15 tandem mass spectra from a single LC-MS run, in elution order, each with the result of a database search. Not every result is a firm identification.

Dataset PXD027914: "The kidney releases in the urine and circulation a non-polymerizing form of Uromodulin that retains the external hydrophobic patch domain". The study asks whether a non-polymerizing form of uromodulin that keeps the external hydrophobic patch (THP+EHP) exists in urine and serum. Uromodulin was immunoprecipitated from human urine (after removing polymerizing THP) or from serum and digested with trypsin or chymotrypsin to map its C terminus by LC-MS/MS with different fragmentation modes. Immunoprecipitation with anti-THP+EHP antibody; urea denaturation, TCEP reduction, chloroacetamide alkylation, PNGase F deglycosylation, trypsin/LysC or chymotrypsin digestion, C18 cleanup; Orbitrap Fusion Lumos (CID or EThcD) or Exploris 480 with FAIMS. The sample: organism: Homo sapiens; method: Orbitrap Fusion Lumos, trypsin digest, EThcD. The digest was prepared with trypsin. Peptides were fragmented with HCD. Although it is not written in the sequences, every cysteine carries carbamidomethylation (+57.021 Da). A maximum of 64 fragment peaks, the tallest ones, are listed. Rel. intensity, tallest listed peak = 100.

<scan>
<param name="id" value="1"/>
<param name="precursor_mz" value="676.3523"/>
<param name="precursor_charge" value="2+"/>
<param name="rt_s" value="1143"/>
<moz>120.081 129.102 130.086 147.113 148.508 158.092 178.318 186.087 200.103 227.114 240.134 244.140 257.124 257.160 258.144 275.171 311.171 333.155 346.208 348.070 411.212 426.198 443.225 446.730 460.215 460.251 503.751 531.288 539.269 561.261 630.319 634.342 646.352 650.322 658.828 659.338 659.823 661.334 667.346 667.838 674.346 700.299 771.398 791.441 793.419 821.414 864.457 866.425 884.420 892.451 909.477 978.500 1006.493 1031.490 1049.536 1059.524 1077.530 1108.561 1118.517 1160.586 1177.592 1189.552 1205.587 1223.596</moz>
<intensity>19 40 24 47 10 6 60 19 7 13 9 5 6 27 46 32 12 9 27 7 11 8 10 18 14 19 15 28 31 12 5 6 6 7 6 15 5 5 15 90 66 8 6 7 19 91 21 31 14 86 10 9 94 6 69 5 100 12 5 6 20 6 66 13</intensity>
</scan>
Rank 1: SRSETLFANAQK [99%]
PTMs: none
Calculated mass: 1350.6892 Da
Order not fixed by the main ion series: S1-R2, S3-E4
Fragment ions: y(1) +K at 147.113; y(2) +Q at 275.171; y(3) +A at 346.208; y(4) +N at 460.251; y(5) +A at 531.288; y(7) +LF at 791.441; y(10) +SET at 1108.561; b(2) +SR at 244.140; b(4) +SE at 460.215; b(5) +T at 561.261; b(6) +L at 674.346; b(7) +F at 821.414; b(7)++ at 411.212; b(8) +A at 892.451; b(8)++ at 446.730; b(9) +N at 1006.493; b(9)++ at 503.751; b(10) +A at 1077.530; b(10)++ at 539.269; b(11) +Q at 1205.587; y(1)-H2O at 129.102; y(1)-NH3 at 130.086; y(2)-H2O at 257.160; y(2)-NH3 at 258.144; y(4)-NH3 at 443.225; y(6)-NH3 at 661.334; b(2)-NH3 at 227.114; b(10)-H2O at 1059.524; a(6) at 646.352; a(7) at 793.419; a(8) at 864.457; a(9) at 978.500; a(10) at 1049.536; a(11) at 1177.592; precursor-H2O++ at 667.346; precursor-NH3++ at 667.838; int AN-CO at 158.092; int AN at 186.087; int AQ at 200.103; int ANA at 257.124; int FAN at 333.155; imm(F) at 120.081

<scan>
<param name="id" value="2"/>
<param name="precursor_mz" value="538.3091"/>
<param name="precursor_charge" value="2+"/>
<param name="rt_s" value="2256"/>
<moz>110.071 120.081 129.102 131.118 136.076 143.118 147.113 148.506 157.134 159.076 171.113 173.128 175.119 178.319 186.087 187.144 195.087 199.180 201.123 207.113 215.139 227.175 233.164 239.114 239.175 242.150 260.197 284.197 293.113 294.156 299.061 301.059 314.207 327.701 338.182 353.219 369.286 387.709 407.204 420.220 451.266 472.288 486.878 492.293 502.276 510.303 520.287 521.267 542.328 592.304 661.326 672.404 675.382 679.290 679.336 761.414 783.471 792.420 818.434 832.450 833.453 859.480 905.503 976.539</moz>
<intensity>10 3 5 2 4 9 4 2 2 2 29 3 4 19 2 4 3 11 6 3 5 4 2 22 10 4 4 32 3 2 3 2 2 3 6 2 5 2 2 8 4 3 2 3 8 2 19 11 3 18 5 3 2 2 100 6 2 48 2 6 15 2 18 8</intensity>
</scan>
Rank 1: VALISATGSTR [99%]
PTMs: none
Calculated mass: 1074.6033 Da
Order not fixed by the main ion series: G8-T10
Fragment ions: y(1) +R at 175.119; y(4) +GST at 420.220; y(5) +T at 521.267; y(6) +A at 592.304; y(7) +S at 679.336; y(8) +I at 792.420; y(9) +L at 905.503; y(10) +A at 976.539; b(2) +VA at 171.113; b(3) +L at 284.197; y(7)-H2O at 661.326; y(8)-H2O++ at 387.709; a(2) at 143.118; int SA at 159.076; int IS-CO at 173.128; int LI-CO at 199.180; int IS at 201.123; int LI at 227.175; int LIS at 314.207

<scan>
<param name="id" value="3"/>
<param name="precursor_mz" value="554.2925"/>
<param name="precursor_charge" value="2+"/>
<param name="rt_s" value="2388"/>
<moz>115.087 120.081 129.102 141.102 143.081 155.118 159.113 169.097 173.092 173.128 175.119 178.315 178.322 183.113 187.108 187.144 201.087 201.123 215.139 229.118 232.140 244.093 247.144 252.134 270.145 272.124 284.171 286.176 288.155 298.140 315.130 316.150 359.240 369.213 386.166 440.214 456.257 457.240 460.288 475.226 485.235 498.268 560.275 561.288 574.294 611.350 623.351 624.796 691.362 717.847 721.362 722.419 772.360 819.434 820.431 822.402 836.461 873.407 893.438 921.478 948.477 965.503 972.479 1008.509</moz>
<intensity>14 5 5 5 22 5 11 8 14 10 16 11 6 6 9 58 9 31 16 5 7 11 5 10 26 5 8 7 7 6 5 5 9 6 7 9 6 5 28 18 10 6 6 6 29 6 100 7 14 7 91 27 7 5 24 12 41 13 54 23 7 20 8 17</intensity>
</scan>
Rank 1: AAENVYTAIR [90%]; alternatively AAENVYTALR [10%]
PTMs: none
Calculated mass: 1106.5720 Da
Order not fixed by the main ion series: A8-I9
Fragment ions for the first candidate: y(1) +R at 175.119; y(3) +AI at 359.240; y(4) +T at 460.288; y(5) +Y at 623.351; y(6) +V at 722.419; y(7) +N at 836.461; y(8) +E at 965.503; b(2) +AA at 143.081; b(3) +E at 272.124; b(4) +N at 386.166; b(5) +V at 485.235; y(7)-NH3 at 819.434; y(8)-NH3 at 948.477; a(2) at 115.087; a(5) at 457.240; int TAI at 286.176; int AEN at 315.130

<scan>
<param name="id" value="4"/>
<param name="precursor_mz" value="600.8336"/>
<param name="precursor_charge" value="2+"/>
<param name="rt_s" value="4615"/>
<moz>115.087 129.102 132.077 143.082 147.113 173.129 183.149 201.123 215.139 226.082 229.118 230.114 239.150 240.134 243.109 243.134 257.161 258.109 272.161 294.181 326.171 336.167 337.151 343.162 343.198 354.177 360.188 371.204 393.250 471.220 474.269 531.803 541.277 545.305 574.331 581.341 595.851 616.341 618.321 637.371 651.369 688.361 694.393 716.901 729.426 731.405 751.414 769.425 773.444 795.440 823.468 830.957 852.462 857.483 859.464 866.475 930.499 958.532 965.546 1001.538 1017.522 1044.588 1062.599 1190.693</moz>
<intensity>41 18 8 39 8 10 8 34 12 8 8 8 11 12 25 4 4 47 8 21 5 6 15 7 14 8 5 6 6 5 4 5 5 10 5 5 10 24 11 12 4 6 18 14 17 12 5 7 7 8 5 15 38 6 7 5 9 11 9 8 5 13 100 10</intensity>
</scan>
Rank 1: EITQLAAELGR [90%]
PTMs: none
Calculated mass: 1199.6510 Da
Order not fixed by the main ion series: E1-I2, E8-R11
Fragment ions: y(4) at 474.269; y(5) +A at 545.305; y(6) +A at 616.341; y(7) +L at 729.426; y(8) +Q at 857.483; y(9) +T at 958.532; b(2) +EI at 243.134; b(3)-H2O at 326.171; a(2) at 215.139
Apparently also in the isolation window: AADINQKPIGTGPFVFK, 3+, precursor 601.67. Ions: b(2) at 143.082; y(1) at 147.113; b(3) at 258.109; y(2) at 294.181; y(3) at 393.250; y(5) at 637.371; y(6) at 694.393; y(7) at 795.440; y(8) at 852.462; y(9) at 965.546; y(10) at 1062.599; y(11) at 1190.693

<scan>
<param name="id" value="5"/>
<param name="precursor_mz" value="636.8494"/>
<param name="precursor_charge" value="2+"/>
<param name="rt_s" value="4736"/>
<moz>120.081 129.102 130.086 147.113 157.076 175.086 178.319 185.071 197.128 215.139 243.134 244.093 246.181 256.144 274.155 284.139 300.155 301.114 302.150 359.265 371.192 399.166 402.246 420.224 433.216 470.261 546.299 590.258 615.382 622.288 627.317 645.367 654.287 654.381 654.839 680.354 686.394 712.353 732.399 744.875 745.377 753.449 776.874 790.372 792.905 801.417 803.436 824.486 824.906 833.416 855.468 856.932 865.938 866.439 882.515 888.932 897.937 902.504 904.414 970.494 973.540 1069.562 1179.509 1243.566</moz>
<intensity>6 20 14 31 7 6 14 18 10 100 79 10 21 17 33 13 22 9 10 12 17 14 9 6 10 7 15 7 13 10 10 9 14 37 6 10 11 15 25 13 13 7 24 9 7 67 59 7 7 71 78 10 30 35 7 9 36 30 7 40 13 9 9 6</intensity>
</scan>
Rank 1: ADLAVASVLSGNR [99%]
PTMs: none
Calculated mass: 1271.6834 Da
Order not fixed by the main ion series: A1-L3, S10-R13
Fragment ions: y(4) at 433.216; y(5) +L at 546.299; y(6) +V at 645.367; y(7) +S at 732.399; y(8) +A at 803.436; y(9) +V at 902.504; y(10) +A at 973.540; b(3) +ADL at 300.155; b(4) +A at 371.192; b(5) +V at 470.261

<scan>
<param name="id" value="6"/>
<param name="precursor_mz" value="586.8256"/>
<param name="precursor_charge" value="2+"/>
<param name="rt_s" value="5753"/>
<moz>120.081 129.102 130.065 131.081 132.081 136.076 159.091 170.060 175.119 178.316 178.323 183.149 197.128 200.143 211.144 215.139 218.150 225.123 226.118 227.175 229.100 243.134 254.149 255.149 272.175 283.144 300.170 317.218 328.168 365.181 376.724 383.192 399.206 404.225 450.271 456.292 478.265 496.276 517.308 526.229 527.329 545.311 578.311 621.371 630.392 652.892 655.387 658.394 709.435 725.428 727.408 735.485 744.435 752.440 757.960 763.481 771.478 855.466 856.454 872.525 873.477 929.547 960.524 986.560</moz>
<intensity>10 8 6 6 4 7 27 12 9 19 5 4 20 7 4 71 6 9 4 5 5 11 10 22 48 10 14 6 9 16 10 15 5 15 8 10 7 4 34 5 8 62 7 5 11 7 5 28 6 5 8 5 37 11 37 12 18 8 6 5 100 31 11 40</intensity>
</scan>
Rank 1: WLENILTQR [99%]
PTMs: none
Calculated mass: 1171.6350 Da
Order not fixed by the main ion series: T7-Q8
Fragment ions: y(1) +R at 175.119; y(3) +TQ at 404.225; y(4) +L at 517.308; y(5) +I at 630.392; y(6) +N at 744.435; y(7) +E at 873.477; y(8) +L at 986.560; b(2) +WL at 300.170; y(6)-NH3 at 727.408; y(7)-H2O at 855.466; y(7)-NH3 at 856.454; b(4)-NH3 at 526.229; a(2) at 272.175; precursor-NH3++ at 578.311; imm(W) at 159.091
Apparently also in the isolation window: EIGTLLPMVAK, 2+, precursor 586.34. Ions: y(2) at 218.150; b(2) at 243.134; y(3) at 317.218; y(5) at 545.311; y(6) at 658.394; y(7) at 771.478; y(8) at 872.525; y(9) at 929.547

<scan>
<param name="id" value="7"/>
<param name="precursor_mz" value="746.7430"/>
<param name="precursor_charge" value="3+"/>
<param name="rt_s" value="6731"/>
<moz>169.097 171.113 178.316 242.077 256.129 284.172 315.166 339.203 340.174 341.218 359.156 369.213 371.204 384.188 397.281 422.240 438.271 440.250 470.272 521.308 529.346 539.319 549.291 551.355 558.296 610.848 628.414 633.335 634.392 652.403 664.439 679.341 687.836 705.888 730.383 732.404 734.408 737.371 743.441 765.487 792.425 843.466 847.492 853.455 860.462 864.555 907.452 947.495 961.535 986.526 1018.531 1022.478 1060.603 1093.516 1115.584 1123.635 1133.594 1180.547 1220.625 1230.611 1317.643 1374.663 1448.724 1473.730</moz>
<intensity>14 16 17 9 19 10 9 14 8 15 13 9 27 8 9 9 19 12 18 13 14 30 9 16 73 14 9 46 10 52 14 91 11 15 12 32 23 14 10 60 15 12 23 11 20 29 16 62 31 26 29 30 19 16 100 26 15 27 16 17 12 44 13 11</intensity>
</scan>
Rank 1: TPGLAVILVGSDPASQVYVSHK [99%]
PTMs: none
Calculated mass: 2237.2056 Da
Order not fixed by the main ion series: T1-G3, H21-K22
Fragment ions: y(2) +HK at 284.172; y(3) +S at 371.204; y(4) +V at 470.272; y(5) +Y at 633.335; y(6) +V at 732.404; y(7) +Q at 860.462; y(8) +S at 947.495; y(9) +A at 1018.531; y(10) +P at 1115.584; y(10)++ at 558.296; y(11) +D at 1230.611; y(12) +S at 1317.643; y(13) +G at 1374.663; y(13)++ at 687.836; y(14) +V at 1473.730; y(14)++ at 737.371; b(3) +TPG at 256.129; b(4) +L at 369.213; b(5) +A at 440.250; b(6) +V at 539.319; b(7) +I at 652.403; b(8) +L at 765.487; b(9) +V at 864.555; b(12) +GSD at 1123.635; y(10)-H2O++ at 549.291; b(5)-H2O at 422.240; b(6)-H2O at 521.308; b(7)-H2O at 634.392; a(2) at 171.113; a(4) at 341.218; int PA at 169.097; int SQV at 315.166; int PGLA at 339.203; int VGSD at 359.156; int PASQ at 384.188; int LAVI at 397.281; int PGLAV at 438.271; int PGLAVI at 551.355

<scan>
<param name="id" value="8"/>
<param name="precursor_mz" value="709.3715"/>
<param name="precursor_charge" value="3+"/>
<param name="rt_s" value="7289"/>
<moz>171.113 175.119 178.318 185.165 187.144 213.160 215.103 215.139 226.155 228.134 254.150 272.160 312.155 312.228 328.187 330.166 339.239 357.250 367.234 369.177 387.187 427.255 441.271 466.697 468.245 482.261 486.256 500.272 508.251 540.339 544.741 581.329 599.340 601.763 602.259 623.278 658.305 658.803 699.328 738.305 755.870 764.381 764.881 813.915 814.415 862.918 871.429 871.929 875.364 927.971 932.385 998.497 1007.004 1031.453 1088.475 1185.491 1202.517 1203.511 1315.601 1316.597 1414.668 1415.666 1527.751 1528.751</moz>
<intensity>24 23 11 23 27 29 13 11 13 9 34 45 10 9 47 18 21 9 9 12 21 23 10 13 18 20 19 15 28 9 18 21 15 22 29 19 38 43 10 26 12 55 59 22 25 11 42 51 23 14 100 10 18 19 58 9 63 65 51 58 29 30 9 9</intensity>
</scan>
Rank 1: IGTLDVIVLNGVGHDDFADR [99%]
PTMs: none
Calculated mass: 2125.0804 Da
Order not fixed by the main ion series: F17-D19
Fragment ions: y(1) +R at 175.119; y(4) +FAD at 508.251; y(5) +D at 623.278; y(6) +D at 738.305; y(7) +H at 875.364; y(8) +G at 932.385; y(8)++ at 466.697; y(9) +V at 1031.453; y(10) +G at 1088.475; y(10)++ at 544.741; y(11) +N at 1202.517; y(11)++ at 601.763; y(12) +L at 1315.601; y(12)++ at 658.305; y(13) +V at 1414.668; y(14) +I at 1527.751; y(14)++ at 764.381; y(15)++ +V at 813.915; y(16)++ +D at 871.429; y(17)++ +L at 927.971; y(19)++ +GT at 1007.004; b(2) +IG at 171.113; b(3) +T at 272.160; b(5) +LD at 500.272; b(6) +V at 599.340; y(11)-NH3 at 1185.491; y(13)-NH3++ at 699.328; y(14)-NH3++ at 755.870; y(16)-NH3++ at 862.918; y(19)-NH3++ at 998.497; b(3)-H2O at 254.150; b(4)-H2O at 367.234; b(5)-H2O at 482.261; b(6)-H2O at 581.329; int VI-CO at 185.165; int TL-CO at 187.144; int VI at 213.160; int DV at 215.103; int TL at 215.139; int LN at 228.134; int TLD-H2O at 312.155; int VIV at 312.228; int LDV at 328.187; int TLD at 330.166; int GTLD at 387.187; int DVIV at 427.255; int LDVI at 441.271; y(11)++ iso1 at 602.259; y(12)++ iso1 at 658.803; y(14)++ iso1 at 764.881; y(15)++ iso1 at 814.415; y(16)++ iso1 at 871.929; y(11) iso1 at 1203.511; y(12) iso1 at 1316.597; y(13) iso1 at 1415.666; y(14) iso1 at 1528.751

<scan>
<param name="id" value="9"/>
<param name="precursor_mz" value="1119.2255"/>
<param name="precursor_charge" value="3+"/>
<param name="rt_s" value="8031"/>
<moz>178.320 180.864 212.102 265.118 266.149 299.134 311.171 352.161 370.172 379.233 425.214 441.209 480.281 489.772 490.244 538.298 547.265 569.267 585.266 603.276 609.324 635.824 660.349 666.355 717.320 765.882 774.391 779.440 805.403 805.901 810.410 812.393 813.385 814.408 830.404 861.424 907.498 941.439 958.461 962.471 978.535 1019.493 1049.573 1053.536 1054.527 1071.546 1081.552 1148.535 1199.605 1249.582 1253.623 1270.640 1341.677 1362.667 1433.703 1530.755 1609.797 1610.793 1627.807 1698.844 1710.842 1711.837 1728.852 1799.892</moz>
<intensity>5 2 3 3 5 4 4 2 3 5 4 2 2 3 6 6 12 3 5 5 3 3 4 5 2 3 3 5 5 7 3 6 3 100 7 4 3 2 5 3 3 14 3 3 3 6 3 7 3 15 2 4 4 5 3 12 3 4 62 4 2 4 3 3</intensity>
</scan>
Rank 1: EYPNVNIQIQAAGSATAPPALTEGTSNLGPMSR [99%]
PTMs: none
Calculated mass: 3354.6514 Da
Order not fixed by the main ion series: E1-V5, G13-A15, P30-R33
Fragment ions: y(4) at 490.244; y(5) +G at 547.265; y(6) +L at 660.349; y(7) +N at 774.391; y(8) +S at 861.424; y(9) +T at 962.471; y(10) +G at 1019.493; y(11) +E at 1148.535; y(12) +T at 1249.582; y(13) +L at 1362.667; y(14) +A at 1433.703; y(15) +P at 1530.755; y(15)++ at 765.882; y(16) +P at 1627.807; y(16)++ at 814.408; y(17) +A at 1698.844; y(18) +T at 1799.892; b(5) at 603.276; b(6) +N at 717.320; b(7) +I at 830.404; b(8) +Q at 958.461; b(9) +I at 1071.546; b(10) +Q at 1199.605; b(11) +A at 1270.640; b(12) +A at 1341.677; b(17) at 1728.852; y(16)-H2O at 1609.797; y(16)-NH3 at 1610.793; y(16)-H2O++ at 805.403; y(16)-NH3++ at 805.901; b(5)-H2O at 585.266; b(7)-H2O at 812.393; b(8)-NH3 at 941.439; b(9)-H2O at 1053.536; b(9)-NH3 at 1054.527; b(11)-NH3 at 1253.623; b(17)-H2O at 1710.842; b(17)-NH3 at 1711.837; a(2) at 265.118; int PN at 212.102; int APP at 266.149; int PNV at 311.171; int PPAL at 379.233; int PNVN at 425.214; int PPALT at 480.281; int PNVNI at 538.298; int PPALTE at 609.324; int PNVNIQ at 666.355

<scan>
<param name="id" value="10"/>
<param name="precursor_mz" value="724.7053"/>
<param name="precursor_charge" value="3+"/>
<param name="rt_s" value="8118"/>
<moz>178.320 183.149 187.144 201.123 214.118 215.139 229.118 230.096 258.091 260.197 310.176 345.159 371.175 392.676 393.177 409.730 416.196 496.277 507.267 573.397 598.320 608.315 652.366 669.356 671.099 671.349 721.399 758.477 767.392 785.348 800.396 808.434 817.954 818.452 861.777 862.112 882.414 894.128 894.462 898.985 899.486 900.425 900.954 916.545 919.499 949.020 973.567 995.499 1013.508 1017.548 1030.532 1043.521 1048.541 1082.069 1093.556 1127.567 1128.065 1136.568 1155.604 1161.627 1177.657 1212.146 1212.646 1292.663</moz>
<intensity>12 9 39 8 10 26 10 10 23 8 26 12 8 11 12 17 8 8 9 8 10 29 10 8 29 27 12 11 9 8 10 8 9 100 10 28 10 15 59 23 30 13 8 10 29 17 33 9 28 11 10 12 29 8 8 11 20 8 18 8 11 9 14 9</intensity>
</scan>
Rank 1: IDTVMSNSFGFGGTNATLVLK [85%]
PTMs: none
Calculated mass: 2171.0933 Da
Order not fixed by the main ion series: I1-D2, T3-F9, G10-F11, G13-T14, N15-A16, T17-V19, L20-K21
Fragment ions: y(2) +LK at 260.197; y(5) +TLV at 573.397; y(7) +NA at 758.477; y(9) +GT at 916.545; y(10) +G at 973.567; y(12) +GF at 1177.657; b(2) +ID at 229.118; a(2) at 201.123

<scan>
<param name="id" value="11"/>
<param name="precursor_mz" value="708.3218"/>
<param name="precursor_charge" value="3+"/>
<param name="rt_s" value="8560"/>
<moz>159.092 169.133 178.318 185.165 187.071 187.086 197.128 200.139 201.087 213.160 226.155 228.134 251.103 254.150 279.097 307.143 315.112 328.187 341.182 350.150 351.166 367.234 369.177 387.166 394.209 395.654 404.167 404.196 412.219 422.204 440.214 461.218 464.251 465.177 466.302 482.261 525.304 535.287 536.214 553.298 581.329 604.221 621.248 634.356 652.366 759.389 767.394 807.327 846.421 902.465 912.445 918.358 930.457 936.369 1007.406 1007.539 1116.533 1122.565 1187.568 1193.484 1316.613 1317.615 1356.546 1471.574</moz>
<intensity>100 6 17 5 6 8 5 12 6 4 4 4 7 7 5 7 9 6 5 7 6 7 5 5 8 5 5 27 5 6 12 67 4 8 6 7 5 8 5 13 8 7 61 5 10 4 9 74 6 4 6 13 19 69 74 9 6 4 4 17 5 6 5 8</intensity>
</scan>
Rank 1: ADGPVLVDYWAEWCGPCK [90%]
PTMs: only the fixed ones
Calculated mass: 2121.9288 Da
Order not fixed by the main ion series: A1-D2, G3-V5, C17-K18
Fragment ions: y(2) +CK at 307.143; y(3) +P at 404.196; y(4) +G at 461.218; y(5) +C at 621.248; y(6) +W at 807.327; y(6)++ at 404.167; y(7) +E at 936.369; y(8) +A at 1007.406; y(9) +W at 1193.484; y(10) +Y at 1356.546; y(11) +D at 1471.574; b(2) +AD at 187.071; b(5) +GPV at 440.214; b(6) +L at 553.298; b(7) +V at 652.366; b(8) +D at 767.394; b(9) +Y at 930.457; b(10) +W at 1116.533; b(11) +A at 1187.568; b(12) +E at 1316.613; y(3)-NH3 at 387.166; y(5)-NH3 at 604.221; y(6)-NH3++ at 395.654; y(7)-H2O at 918.358; b(5)-H2O at 422.204; b(6)-H2O at 535.287; b(7)-H2O at 634.356; b(9)-H2O at 912.445; a(5) at 412.219; a(6) at 525.304; a(9) at 902.465; int PV-CO at 169.133; int VL-CO at 185.165; int PV at 197.128; int AE at 201.087; int VL at 213.160; int DY-CO at 251.103; int GPV at 254.150; int DY at 279.097; int CGP at 315.112; int LVD at 328.187; int YW at 350.150; int GPVL at 367.234; int DGPV at 369.177; int DYW at 465.177; int DYWA at 536.214; imm(W) at 159.092; b(12) iso1 at 1317.615

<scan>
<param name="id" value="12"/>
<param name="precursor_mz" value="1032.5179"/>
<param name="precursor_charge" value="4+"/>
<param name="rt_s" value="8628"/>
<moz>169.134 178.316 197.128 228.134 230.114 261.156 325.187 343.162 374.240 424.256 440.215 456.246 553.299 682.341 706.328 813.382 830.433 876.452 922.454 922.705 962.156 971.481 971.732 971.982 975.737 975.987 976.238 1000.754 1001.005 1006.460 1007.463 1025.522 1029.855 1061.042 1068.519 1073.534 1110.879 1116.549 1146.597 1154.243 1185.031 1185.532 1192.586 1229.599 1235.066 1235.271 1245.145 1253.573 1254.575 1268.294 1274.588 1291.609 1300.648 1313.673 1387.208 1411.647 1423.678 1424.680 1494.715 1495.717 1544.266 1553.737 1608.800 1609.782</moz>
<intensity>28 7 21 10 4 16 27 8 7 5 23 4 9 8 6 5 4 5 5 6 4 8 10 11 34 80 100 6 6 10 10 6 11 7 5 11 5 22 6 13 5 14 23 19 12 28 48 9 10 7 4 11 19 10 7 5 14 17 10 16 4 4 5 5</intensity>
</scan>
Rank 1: AGVPVQDIEMWQFHPTGIAGAGVLVTEGCRGEGGYLINK [90%]
PTMs: only the fixed ones
Calculated mass: 4126.0405 Da
Order not fixed by the main ion series: A1-V3, W11-Q12, P15-I18, G20-V25, T26-L36, N38-K39
Fragment ions: y(2) +NK at 261.156; y(3) +I at 374.240; y(14) at 1553.737; y(20)++ at 1025.522; y(21)++ +A at 1061.042; y(25)++ at 1245.145; y(25)+++ at 830.433; y(26)++ +H at 1313.673; y(27)++ +F at 1387.208; y(29)++ +WQ at 1544.266; y(29)+++ at 1029.855; y(30)+++ +M at 1073.534; y(31)+++ +E at 1116.549; y(32)+++ +I at 1154.243; y(33)+++ +D at 1192.586; y(34)+++ +Q at 1235.271; y(35)+++ +V at 1268.294; y(36)+++ +P at 1300.648; y(36)++++ at 975.737; b(3) +AGV at 228.134; b(4) +P at 325.187; b(5) +V at 424.256; y(8)-NH3 at 876.452; b(31)-H2O++ at 1608.800; int VQD at 343.162; int PVQD at 440.215; int VQDI at 456.246; int PVQDI at 553.299; int PVQDIE at 682.341; y(36)++++ iso1 at 975.987; y(36)++++ iso2 at 976.238

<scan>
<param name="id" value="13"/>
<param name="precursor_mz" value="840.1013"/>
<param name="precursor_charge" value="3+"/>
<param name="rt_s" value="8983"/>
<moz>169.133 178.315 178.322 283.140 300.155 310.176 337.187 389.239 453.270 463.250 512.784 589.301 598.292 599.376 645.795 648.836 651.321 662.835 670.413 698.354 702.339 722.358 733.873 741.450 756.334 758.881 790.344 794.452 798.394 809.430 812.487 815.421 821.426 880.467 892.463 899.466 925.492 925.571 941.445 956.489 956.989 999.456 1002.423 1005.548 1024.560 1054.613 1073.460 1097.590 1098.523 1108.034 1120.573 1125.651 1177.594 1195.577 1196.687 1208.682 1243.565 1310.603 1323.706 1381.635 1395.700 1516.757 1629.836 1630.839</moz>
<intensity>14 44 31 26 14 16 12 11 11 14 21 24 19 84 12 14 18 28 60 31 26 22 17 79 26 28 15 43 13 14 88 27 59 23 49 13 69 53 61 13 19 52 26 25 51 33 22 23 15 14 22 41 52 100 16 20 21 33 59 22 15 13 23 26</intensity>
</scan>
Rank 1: RVQPELAMVLADPVGSVMAEYSR [90%]
PTMs: none
Calculated mass: 2517.2720 Da
Order not fixed by the main ion series: R1-A7, G15-V17, M18-R23
Fragment ions: y(6) at 756.334; y(9) +GSV at 999.456; y(10) +V at 1098.523; y(11) +P at 1195.577; y(11)++ at 598.292; y(12) +D at 1310.603; y(13) +A at 1381.635; b(7) at 794.452; b(8) +M at 925.492; b(8)++ at 463.250; b(9) +V at 1024.560; b(9)++ at 512.784; b(11) +LA at 1208.682; b(12) +D at 1323.706; int LAD at 300.155
Apparently also in the isolation window: SANHLQAVALDGFAAELAAAPLLEK, 3+, precursor 840.79. Ions: y(3) at 389.239; y(5) at 599.376; b(6) at 651.321; y(6) at 670.413; b(7) at 722.358; y(7) at 741.450; y(8) at 812.487; b(8) at 821.426; b(9) at 892.463; y(9) at 925.571; b(10) at 1005.548; y(10) at 1054.613; b(11) at 1120.573; y(11) at 1125.651; b(12) at 1177.594; y(12) at 1196.687; b(14) at 1395.700

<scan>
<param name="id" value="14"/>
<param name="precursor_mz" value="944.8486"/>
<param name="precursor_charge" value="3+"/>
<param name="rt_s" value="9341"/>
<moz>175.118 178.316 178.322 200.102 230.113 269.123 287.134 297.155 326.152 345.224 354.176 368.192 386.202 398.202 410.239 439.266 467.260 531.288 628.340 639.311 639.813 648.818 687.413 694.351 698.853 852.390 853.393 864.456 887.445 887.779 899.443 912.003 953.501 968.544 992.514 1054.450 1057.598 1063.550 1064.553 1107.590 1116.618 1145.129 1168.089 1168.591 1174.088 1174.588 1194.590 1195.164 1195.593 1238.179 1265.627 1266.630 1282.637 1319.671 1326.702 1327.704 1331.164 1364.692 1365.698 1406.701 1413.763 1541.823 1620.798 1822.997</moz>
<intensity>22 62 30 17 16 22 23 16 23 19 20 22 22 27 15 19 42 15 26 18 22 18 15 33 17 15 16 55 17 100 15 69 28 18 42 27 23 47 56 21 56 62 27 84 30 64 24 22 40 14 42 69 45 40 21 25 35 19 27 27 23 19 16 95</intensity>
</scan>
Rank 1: SAAQSVGPQALPALQEQVEQILAEAKR [45%]; alternatively SAAQSVGPQALPALQEQVEQIIAEAKR [45%]
Fragment ions for the first candidate: y(1) +R at 175.118; y(6) at 687.413; y(9) +EQI at 1057.598; y(12) +EQV at 1413.763; y(13) +Q at 1541.823; y(16) +PAL at 1822.997; y(16)++ at 912.003; y(17)++ +L at 968.544; y(20)++ +PQA at 1116.618; y(21)++ +G at 1145.129; y(23)++ +SV at 1238.179; b(3) +SAA at 230.113; b(11)-H2O at 992.514; int AQS-H2O at 269.123; int AQS at 287.134; int PQA at 297.155; int GPQA at 354.176; int AQSV at 386.202; int PQAL at 410.239

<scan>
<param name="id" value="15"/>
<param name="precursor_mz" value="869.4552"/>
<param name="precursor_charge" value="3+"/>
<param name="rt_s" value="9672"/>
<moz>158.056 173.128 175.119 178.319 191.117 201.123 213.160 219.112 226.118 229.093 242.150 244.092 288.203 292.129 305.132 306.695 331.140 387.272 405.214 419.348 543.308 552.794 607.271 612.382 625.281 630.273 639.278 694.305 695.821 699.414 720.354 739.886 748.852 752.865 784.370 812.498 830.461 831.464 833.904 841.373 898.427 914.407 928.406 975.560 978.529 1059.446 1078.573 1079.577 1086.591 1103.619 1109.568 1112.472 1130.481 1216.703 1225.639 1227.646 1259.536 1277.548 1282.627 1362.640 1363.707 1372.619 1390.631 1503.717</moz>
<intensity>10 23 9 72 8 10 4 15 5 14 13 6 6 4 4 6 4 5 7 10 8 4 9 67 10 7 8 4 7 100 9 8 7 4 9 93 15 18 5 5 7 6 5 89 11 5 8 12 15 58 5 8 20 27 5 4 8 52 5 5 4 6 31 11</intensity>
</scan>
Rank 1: FAMSSFKDESFILQYLSPQVIR [90%]
PTMs: none
Calculated mass: 2605.3250 Da
Order not fixed by the main ion series: F1-A2, M3-D8, E9-S10, P18-Q19
Fragment ions: y(1) +R at 175.119; y(2) +I at 288.203; y(3) +V at 387.272; y(5) +PQ at 612.382; y(5)++ at 306.695; y(6) +S at 699.414; y(7) +L at 812.498; y(8) +Y at 975.560; y(9) +Q at 1103.619; y(10) +L at 1216.703; b(2) +FA at 219.112; b(8) at 914.407; b(10) +ES at 1130.481; b(11) +F at 1277.548; b(11)++ at 639.278; b(12) +I at 1390.631; b(12)++ at 695.821; b(13) +L at 1503.717; y(9)-NH3 at 1086.591; y(9)-H2O++ at 543.308; b(10)-H2O at 1112.472; b(11)-H2O at 1259.536; b(11)-H2O++ at 630.273; b(12)-H2O at 1372.619; a(2) at 191.117; a(12) at 1362.640; int LS-CO at 173.128; int LS at 201.123; int VI at 213.160; int PQ at 226.118; int LQ at 242.150; int QY at 292.129; int LQY at 405.214